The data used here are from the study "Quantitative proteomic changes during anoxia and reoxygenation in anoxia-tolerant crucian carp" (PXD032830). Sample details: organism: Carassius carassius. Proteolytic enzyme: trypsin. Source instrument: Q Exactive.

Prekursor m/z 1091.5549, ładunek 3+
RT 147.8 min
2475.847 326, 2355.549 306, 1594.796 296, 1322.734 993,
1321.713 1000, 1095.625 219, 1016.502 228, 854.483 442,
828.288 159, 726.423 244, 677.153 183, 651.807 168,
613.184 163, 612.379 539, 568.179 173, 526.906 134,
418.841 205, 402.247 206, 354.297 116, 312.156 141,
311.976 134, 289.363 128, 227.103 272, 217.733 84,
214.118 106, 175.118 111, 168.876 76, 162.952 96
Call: KLDLDNSGSLSVDEFMSLPELQQNPLVQR
Certainty: fairly high, 90%
Formula: C141H230N38O49S | Matched intensity: 42% | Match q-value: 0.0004 | Observed mass: 3271.643 Da
Peak identities: {"y1": 175.118, "int(PE)": 227.103, "y3": 402.247, "y5": 612.379, "y6": 726.423, "y7": 854.483, "y9": 1095.625, "y11": 1321.713}